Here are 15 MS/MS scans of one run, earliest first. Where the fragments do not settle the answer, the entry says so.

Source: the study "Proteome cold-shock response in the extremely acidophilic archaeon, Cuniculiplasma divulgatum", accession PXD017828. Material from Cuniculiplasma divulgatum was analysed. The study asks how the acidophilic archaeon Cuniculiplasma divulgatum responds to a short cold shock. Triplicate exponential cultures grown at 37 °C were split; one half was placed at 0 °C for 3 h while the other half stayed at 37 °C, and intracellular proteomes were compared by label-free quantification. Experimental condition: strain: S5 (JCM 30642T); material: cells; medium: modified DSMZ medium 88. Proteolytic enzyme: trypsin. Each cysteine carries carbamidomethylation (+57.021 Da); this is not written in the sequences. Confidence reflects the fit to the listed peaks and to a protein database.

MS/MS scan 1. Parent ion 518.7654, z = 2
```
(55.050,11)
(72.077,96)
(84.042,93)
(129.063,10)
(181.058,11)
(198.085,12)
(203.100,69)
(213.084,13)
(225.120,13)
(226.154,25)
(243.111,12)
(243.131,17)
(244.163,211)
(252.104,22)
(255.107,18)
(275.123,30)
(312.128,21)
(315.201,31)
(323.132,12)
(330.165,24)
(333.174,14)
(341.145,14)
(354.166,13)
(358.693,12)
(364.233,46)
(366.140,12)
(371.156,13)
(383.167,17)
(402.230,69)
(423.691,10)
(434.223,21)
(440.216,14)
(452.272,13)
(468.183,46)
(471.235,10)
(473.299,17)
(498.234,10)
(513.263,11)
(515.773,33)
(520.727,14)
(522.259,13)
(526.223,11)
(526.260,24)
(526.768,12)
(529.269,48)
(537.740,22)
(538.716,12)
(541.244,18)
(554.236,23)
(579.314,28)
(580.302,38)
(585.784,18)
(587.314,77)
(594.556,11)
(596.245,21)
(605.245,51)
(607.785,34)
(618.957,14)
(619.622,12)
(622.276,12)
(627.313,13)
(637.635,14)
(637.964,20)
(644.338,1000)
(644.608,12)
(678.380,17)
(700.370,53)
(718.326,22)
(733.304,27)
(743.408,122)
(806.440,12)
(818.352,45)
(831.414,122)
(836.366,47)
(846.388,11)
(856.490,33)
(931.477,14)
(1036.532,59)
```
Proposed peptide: ETQVVFGEK
Match probability: 0.90
Chemical formula: C46H73N11O16; Theoretical neutral mass: 1035.5237 Da; Precursor mass error: -7.2 ppm; Bond coverage: 4 of 8; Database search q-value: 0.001; Observed mass: 1035.516 Da
Fragment assignments: [(203.10, "a2"), (213.08, "b2-H2O"), (333.17, "y3"), (341.15, "b3-H2O"), (440.22, "b4-H2O"), (579.31, "y5"), (678.38, "y6"), (806.44, "y7"), (1036.53, "prec")]

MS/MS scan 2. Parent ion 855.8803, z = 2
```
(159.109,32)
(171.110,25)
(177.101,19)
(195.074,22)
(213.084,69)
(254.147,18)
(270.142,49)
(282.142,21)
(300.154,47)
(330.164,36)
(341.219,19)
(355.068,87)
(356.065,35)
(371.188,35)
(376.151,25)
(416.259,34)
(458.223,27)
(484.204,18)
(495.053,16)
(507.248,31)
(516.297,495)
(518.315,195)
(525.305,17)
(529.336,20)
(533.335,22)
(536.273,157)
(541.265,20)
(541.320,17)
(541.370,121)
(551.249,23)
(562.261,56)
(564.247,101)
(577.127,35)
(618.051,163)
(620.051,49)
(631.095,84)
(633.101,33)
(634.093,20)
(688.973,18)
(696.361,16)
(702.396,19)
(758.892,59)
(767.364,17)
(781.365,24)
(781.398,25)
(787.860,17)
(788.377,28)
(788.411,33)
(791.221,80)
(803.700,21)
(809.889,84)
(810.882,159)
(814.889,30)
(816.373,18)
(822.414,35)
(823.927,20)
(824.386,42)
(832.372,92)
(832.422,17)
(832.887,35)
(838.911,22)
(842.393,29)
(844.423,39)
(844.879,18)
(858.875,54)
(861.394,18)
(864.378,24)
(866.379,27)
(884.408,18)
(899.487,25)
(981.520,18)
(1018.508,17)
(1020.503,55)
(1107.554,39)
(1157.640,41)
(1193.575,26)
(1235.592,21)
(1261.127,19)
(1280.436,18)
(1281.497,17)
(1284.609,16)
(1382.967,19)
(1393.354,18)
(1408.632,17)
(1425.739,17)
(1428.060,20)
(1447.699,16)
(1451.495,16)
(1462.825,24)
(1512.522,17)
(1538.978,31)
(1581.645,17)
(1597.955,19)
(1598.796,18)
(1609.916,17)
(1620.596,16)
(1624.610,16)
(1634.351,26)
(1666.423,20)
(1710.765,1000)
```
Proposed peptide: DSEGSQSFADDGVIQR
Match probability: 0.90
Chemical formula: C69H107N21O30; Theoretical neutral mass: 1709.7493 Da; Precursor mass error: -1.9 ppm; Bond coverage: 4 of 15; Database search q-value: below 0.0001; Source protein: Delta-aminolevulinic acid dehydratase (CPM_0401, A0A1N5T1P8); Observed mass: 1709.746 Da
Fragment assignments: [(416.26, "y3"), (1020.50, "y9"), (1107.55, "y10"), (1235.59, "y11"), (1710.77, "prec")]

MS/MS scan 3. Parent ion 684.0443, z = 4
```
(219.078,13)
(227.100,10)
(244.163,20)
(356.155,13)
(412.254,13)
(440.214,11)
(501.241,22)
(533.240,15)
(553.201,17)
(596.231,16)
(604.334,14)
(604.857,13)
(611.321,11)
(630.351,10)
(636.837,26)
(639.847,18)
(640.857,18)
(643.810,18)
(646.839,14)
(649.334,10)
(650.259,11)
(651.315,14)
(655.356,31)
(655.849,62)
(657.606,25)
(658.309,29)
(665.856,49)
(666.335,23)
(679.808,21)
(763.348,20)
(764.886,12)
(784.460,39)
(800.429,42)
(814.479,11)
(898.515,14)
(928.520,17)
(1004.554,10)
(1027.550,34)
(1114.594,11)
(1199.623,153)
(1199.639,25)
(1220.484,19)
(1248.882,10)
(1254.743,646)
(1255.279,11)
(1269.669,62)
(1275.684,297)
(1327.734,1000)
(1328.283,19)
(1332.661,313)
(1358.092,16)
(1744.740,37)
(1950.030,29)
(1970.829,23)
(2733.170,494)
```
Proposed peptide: NEHGDPIPEPSDHSGYFDHTPNDR
Match probability: 0.60
Observed mass: 2732.148 Da
Fragment assignments: [(501.24, "y4"), (553.20, "b5"), (650.26, "b6"), (657.61, "y17^3"), (763.35, "b7"), (1744.74, "y15"), (1970.83, "y17"), (2733.17, "prec")]

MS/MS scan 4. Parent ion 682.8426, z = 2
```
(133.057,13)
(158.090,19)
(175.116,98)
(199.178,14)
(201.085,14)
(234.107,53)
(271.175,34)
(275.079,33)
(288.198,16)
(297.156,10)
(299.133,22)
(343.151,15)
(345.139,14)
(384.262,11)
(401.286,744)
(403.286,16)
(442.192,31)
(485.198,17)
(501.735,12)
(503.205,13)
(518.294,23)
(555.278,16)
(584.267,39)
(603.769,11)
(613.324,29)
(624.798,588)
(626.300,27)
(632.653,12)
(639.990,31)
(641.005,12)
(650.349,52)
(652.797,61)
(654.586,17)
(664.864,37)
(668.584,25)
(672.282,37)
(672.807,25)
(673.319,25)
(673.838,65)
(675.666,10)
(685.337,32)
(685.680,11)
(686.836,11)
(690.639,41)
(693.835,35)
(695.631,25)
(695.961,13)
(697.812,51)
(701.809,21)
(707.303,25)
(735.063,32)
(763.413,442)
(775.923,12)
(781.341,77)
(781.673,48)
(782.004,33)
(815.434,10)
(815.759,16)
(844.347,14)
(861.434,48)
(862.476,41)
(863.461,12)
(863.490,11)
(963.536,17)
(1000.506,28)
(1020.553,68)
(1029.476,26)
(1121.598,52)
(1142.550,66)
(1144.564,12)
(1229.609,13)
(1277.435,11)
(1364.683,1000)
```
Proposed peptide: DQTGTVPISSFGR
Match probability: 0.99
Chemical formula: C58H93N17O21; Theoretical neutral mass: 1363.6732 Da; Precursor mass error: -1.9 ppm; Bond coverage: 6 of 12; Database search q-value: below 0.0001; Source protein: Replication factor A large subunit (CPM_0413, A0A1N5T3C7); Observed mass: 1363.671 Da
Fragment assignments: [(158.09, "y1-NH3"), (175.12, "y1"), (345.14, "b3"), (485.20, "b5-H2O"), (503.21, "b5"), (584.27, "b6-H2O"), (673.84, "prec-H2O^2"), (763.41, "y7"), (862.48, "y8"), (963.54, "y9"), (1020.55, "y10"), (1121.60, "y11"), (1364.68, "prec")]

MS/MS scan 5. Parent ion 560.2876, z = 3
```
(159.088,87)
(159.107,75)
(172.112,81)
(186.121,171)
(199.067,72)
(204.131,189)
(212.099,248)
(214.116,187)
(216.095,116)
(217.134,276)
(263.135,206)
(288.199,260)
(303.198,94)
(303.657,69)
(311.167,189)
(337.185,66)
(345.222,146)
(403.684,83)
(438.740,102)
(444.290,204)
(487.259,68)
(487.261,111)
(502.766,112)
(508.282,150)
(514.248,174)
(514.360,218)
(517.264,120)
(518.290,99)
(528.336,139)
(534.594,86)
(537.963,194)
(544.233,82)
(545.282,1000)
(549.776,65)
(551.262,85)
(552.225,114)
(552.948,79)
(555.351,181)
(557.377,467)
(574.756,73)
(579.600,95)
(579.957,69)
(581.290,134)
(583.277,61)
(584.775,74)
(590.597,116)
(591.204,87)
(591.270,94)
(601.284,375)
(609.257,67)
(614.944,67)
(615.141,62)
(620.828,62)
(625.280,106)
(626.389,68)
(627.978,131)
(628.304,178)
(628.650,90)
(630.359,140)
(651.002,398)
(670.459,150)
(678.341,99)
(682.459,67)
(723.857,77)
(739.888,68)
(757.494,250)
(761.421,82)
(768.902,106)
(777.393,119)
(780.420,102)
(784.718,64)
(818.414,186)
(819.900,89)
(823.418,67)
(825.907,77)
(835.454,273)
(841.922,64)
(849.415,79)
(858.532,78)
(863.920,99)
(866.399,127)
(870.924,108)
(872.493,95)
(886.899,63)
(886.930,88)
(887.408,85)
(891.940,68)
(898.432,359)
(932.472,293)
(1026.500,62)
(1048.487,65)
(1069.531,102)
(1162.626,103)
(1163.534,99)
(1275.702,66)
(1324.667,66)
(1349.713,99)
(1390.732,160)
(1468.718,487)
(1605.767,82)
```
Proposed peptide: IPNVWHGDLESQVGK
Match probability: 0.90
Chemical formula: C75H115N21O23; Theoretical neutral mass: 1677.8475 Da; Precursor mass error: -3.9 ppm; Bond coverage: 7 of 14; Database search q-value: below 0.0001; Source protein: Elongation factor 2 (fusA, A0A1N5VJN9); Observed mass: 1677.841 Da
Fragment assignments: [(204.13, "y2"), (303.20, "y3"), (518.29, "y5"), (581.29, "b10^2"), (628.30, "y11^2"), (932.47, "y9"), (1069.53, "y10"), (1468.72, "y13")]

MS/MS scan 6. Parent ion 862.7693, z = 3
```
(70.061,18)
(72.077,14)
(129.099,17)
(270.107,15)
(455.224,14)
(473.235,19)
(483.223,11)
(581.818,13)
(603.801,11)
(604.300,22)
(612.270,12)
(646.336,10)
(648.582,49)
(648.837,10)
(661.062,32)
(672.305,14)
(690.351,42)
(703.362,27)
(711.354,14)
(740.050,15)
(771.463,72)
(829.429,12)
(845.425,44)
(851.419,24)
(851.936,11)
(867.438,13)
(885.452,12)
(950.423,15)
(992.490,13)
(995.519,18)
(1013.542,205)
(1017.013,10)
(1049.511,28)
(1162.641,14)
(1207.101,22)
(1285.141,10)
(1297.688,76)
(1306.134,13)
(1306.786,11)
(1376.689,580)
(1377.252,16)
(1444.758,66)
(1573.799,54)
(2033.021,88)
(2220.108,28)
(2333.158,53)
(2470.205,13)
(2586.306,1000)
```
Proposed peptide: VGPDGKPSFQEFGNIPNRPSLSDK
Match probability: 0.90
Chemical formula: C114H176N32O37; Theoretical neutral mass: 2585.2874 Da; Precursor mass error: -0.5 ppm; Bond coverage: 8 of 23; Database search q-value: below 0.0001; Source protein: HSP20 family molecular chaperone (CPM_1386, A0A1N5VHN8); Observed mass: 2585.286 Da
Fragment assignments: [(646.34, "y6"), (867.44, "b9-H2O"), (885.45, "b9"), (995.52, "y9-H2O"), (1013.54, "y9"), (1017.01, "y18^2"), (1207.10, "y22-NH3^2"), (1297.69, "y12"), (1444.76, "y13"), (1573.80, "y14"), (2033.02, "y18"), (2220.11, "b21-H2O"), (2333.16, "y21"), (2470.21, "y23-NH3"), (2586.31, "prec")]

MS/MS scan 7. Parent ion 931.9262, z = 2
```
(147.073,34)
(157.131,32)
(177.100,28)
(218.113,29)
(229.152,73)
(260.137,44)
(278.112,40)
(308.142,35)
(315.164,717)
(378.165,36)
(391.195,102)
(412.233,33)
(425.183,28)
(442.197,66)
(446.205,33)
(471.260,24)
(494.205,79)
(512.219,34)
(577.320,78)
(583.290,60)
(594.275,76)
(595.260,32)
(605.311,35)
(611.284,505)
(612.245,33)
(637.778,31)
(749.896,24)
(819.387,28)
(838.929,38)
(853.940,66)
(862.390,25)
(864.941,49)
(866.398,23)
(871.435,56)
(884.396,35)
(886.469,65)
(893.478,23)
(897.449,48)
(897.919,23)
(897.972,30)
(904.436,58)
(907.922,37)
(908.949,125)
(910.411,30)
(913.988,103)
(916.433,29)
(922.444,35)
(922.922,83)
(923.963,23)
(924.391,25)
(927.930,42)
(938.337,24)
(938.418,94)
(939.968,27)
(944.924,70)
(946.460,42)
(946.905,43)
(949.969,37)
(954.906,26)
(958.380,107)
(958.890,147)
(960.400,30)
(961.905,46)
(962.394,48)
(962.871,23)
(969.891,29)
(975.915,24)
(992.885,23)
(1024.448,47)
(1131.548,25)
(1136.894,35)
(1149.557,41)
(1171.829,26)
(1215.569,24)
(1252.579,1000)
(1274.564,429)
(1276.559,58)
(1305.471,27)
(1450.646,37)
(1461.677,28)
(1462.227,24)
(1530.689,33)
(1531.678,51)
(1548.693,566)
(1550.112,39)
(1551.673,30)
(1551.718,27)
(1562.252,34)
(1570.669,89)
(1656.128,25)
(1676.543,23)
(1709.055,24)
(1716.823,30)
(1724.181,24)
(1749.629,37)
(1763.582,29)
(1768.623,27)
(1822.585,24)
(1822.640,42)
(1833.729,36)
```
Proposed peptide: YNFSVPEDAPAEEVPAQ
Match probability: 0.90
Chemical formula: C83H119N19O30; Theoretical neutral mass: 1861.8370 Da; Precursor mass error: +0.4 ppm; Bond coverage: 6 of 16; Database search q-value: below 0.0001; Source protein: Small ribosomal subunit protein eS1 (rps3ae, A0A1N5VJT7); Observed mass: 1861.838 Da
Fragment assignments: [(218.11, "y2"), (278.11, "b2"), (315.16, "y3"), (425.18, "b3"), (494.21, "b4-H2O"), (512.22, "b4"), (583.29, "a5"), (611.28, "b5"), (922.92, "prec-H2O^2"), (1252.58, "y12"), (1530.69, "b14-H2O"), (1531.68, "b14-NH3"), (1548.69, "b14")]

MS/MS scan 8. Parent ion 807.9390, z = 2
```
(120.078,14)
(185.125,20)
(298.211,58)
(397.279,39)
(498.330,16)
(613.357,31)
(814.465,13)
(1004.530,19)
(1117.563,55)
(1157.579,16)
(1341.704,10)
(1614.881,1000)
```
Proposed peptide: AIIVTDPLADTQVMK
Match probability: 0.90
Chemical formula: C71H123N17O23S; Theoretical neutral mass: 1613.8698 Da; Precursor mass error: -4.0 ppm; Bond coverage: 5 of 14; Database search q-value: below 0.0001; Source protein: Small ribosomal subunit protein uS2 (rps2, A0A1N5TBS9); Observed mass: 1613.863 Da
Fragment assignments: [(185.13, "b2"), (298.21, "b3"), (397.28, "b4"), (498.33, "b5"), (613.36, "b6"), (1117.56, "y10"), (1614.88, "prec")]

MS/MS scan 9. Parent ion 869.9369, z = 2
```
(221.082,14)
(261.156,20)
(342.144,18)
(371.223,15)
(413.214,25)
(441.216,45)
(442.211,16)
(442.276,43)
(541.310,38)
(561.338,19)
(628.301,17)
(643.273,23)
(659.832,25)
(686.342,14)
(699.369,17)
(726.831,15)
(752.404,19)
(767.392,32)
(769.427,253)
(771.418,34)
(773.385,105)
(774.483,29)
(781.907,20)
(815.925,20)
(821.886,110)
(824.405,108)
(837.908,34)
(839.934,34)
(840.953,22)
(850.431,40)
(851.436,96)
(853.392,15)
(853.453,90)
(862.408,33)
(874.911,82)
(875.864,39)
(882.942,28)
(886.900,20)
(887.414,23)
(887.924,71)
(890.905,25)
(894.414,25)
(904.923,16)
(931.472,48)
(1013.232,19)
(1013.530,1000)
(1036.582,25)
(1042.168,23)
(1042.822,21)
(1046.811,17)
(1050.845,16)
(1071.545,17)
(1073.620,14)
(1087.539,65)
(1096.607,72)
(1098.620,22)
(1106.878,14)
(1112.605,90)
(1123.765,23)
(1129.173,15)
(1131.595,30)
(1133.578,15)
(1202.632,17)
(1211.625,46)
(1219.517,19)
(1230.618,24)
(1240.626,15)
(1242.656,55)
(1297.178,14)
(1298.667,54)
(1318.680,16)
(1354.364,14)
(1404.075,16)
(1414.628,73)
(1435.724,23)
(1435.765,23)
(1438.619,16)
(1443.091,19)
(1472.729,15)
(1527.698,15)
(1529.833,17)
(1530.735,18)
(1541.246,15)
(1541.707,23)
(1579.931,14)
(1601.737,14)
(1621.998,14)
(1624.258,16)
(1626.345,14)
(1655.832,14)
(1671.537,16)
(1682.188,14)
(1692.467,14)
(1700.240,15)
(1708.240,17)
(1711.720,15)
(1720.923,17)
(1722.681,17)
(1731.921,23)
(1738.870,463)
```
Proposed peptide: (-17.03)-QVMVSDPIISDEPVAR
Match probability: 0.90
Chemical formula: C75H123N19O26S; Theoretical neutral mass: 1737.8607 Da; Precursor mass error: -0.9 ppm; Bond coverage: 7 of 15; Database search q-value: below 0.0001; Source protein: Amino acid-binding ACT domain protein (CPM_0303, A0A1N5SS79); Observed mass: 1737.859 Da
Fragment assignments: [(342.14, "b3"), (441.22, "b4"), (442.28, "y4"), (643.27, "b6"), (686.34, "y6"), (699.37, "y13^2"), (773.39, "y7"), (1096.61, "y10"), (1211.63, "y11"), (1298.67, "y12"), (1738.87, "prec")]

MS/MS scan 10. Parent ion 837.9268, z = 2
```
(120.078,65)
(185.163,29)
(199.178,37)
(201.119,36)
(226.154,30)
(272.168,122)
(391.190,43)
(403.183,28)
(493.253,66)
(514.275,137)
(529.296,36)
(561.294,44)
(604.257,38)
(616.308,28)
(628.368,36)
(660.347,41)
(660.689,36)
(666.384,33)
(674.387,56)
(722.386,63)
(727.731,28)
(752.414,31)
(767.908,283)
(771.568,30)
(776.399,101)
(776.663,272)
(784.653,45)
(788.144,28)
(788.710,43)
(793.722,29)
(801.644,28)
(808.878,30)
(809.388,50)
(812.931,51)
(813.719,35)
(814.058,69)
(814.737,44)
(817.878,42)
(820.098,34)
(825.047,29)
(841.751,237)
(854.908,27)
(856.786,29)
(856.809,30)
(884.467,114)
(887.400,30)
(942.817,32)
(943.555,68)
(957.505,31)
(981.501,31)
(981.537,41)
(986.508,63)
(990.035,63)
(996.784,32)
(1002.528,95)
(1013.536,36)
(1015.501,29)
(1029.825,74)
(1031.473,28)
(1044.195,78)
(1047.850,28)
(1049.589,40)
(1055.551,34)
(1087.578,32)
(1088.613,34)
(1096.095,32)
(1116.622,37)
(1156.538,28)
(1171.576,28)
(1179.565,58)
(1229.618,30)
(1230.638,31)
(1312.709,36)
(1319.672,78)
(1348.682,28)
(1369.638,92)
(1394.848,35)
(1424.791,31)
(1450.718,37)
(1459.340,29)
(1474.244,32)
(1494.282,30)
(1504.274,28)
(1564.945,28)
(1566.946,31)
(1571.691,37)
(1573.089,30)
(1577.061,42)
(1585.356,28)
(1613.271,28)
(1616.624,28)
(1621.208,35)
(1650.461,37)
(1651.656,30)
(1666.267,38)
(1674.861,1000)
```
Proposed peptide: SLNDEELSILGITDR
Match probability: 0.90
Chemical formula: C70H119N19O28; Theoretical neutral mass: 1673.8472 Da; Precursor mass error: -4.9 ppm; Bond coverage: 6 of 14; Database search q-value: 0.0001; Source protein: Cystathionine gamma-synthase (CSP5_0699, A0A1N5TUW0); Observed mass: 1673.839 Da
Fragment assignments: [(201.12, "b2"), (391.19, "y3"), (561.29, "y5"), (674.39, "y6"), (1116.62, "y10"), (1171.58, "b11")]

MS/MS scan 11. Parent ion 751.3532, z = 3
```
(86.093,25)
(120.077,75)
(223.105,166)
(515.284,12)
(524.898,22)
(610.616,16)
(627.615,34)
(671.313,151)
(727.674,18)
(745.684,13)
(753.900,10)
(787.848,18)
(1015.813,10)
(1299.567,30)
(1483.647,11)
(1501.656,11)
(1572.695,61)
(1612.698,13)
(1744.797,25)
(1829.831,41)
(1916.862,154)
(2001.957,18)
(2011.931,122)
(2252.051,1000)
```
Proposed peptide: KEEKPEANEEDAMAGLSSLFG
Match probability: 0.90
Chemical formula: C95H150N24O37S; Theoretical neutral mass: 2251.0314 Da; Precursor mass error: +2.8 ppm; Bond coverage: 7 of 20; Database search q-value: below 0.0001; Source protein: Large ribosomal subunit protein P1 (rpl12, A0A1N5SIB9); Observed mass: 2251.038 Da
Fragment assignments: [(223.11, "y2"), (515.28, "b4"), (745.68, "prec-NH3^3"), (1299.57, "b11"), (1483.65, "b13-H2O"), (1501.66, "b13"), (1572.70, "b14"), (1612.70, "b15-NH3"), (1829.83, "b17"), (1916.86, "b18"), (2011.93, "b19-H2O"), (2252.05, "prec")]

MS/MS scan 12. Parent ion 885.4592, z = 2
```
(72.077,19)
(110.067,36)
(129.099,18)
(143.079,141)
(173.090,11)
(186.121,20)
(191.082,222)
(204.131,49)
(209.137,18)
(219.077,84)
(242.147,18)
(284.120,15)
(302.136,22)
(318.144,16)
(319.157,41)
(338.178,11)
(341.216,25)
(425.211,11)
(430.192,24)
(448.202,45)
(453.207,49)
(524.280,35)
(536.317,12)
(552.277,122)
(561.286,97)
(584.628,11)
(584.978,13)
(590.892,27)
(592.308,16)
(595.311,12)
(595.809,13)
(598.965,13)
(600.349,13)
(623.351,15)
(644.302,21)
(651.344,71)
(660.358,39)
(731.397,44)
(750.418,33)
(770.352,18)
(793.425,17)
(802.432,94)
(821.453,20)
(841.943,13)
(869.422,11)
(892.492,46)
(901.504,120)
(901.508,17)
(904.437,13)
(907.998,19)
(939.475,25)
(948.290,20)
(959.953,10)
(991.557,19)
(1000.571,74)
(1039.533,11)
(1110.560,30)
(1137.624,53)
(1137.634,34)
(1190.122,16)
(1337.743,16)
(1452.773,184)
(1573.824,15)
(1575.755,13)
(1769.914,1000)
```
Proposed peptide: SMVDSIHVVAAVIEDGK
Match probability: 0.99
Chemical formula: C76H128N20O26S; Theoretical neutral mass: 1768.9029 Da; Precursor mass error: +0.5 ppm; Bond coverage: 14 of 16; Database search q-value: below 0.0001; Observed mass: 1768.904 Da
Fragment assignments: [(191.08, "a2"), (204.13, "y2"), (219.08, "b2"), (302.14, "y3-NH3"), (318.14, "b3"), (319.16, "y3"), (341.22, "VVAA internal"), (430.19, "y4-H2O"), (448.20, "y4"), (453.21, "DSIH internal"), (561.29, "y5"), (660.36, "y6"), (731.40, "y7"), (770.35, "b7"), (802.43, "y8"), (841.94, "y16^2"), (869.42, "b8"), (901.50, "y9"), (1000.57, "y10"), (1039.53, "b10"), (1110.56, "b11"), (1137.62, "y11"), (1337.74, "y13"), (1452.77, "y14"), (1769.91, "prec")]

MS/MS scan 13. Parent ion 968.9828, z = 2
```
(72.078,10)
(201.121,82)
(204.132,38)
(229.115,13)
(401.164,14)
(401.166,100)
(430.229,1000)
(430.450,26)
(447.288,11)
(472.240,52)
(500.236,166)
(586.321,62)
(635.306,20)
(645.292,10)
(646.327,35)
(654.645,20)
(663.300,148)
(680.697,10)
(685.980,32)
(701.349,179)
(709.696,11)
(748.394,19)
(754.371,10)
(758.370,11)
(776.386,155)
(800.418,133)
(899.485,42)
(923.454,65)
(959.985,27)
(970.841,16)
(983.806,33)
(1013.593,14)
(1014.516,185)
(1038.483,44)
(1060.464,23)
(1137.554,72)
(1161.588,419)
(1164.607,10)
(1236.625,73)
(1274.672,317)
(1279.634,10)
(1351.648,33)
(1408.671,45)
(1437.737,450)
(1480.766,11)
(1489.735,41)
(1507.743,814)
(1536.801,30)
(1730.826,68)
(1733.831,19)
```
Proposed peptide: DLGDVYLFDVVDGVPEGK
Match probability: 0.99
Chemical formula: C88H133N19O30; Theoretical neutral mass: 1935.9466 Da; Precursor mass error: +2.3 ppm; Bond coverage: 12 of 17; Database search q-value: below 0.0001; Source protein: Malate dehydrogenase (CPM_0403, A0A1N5T270); Observed mass: 1935.951 Da
Fragment assignments: [(201.12, "a2"), (204.13, "y2"), (401.17, "b4"), (430.23, "y4"), (472.24, "a5"), (500.24, "b5"), (586.32, "y6"), (635.31, "a6"), (645.29, "b6-H2O"), (663.30, "b6"), (701.35, "y7"), (748.39, "a7"), (758.37, "b7-H2O"), (776.39, "b7"), (800.42, "y8"), (899.49, "y9"), (923.45, "b8"), (959.99, "prec-H2O^2"), (1014.52, "y10"), (1038.48, "b9"), (1137.55, "b10"), (1161.59, "y11"), (1236.63, "b11"), (1274.67, "y12"), (1351.65, "b12"), (1408.67, "b13"), (1437.74, "y13"), (1489.74, "b14-H2O"), (1507.74, "b14"), (1536.80, "y14"), (1733.83, "b16")]

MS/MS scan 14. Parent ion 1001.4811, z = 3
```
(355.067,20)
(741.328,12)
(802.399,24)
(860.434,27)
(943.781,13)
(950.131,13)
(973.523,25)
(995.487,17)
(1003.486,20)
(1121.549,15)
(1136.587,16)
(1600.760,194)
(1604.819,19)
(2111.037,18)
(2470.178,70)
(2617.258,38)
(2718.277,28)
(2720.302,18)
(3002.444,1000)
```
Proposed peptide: GVQTFDLMQDAYFAKPDEDLESILEK
Match probability: 0.60
Observed mass: 3001.421 Da
Fragment assignments: [(995.49, "prec-H2O^3"), (1121.55, "y19^2"), (2111.04, "y18"), (2470.18, "y21"), (2617.26, "y22"), (2718.28, "y23"), (3002.44, "prec")]

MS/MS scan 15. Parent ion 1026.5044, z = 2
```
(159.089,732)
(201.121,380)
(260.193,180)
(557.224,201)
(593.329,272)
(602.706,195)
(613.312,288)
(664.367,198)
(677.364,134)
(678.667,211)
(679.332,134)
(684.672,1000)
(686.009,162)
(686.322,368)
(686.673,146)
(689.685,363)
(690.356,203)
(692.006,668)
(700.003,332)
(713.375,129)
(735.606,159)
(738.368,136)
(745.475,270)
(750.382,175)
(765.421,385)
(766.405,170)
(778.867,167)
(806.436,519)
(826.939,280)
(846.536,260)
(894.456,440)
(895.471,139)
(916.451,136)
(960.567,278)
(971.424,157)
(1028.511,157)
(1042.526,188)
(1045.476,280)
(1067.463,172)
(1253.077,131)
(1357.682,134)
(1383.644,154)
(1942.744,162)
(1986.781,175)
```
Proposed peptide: ESQTEVLEEIETAFADLK
Match probability: 0.90
Chemical formula: C89H142N20O35; Theoretical neutral mass: 2050.9946 Da; Precursor mass error: -0.2 ppm; Bond coverage: 6 of 17; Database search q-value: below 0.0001; Source protein: Putative arsenical pump-driving ATPase (CPM_0625, A0A1N5TPP1); Observed mass: 2050.994 Da
Fragment assignments: [(260.19, "y2"), (557.22, "b5-H2O"), (593.33, "y5"), (664.37, "y6"), (765.42, "y7"), (894.46, "y8"), (1045.48, "b9")]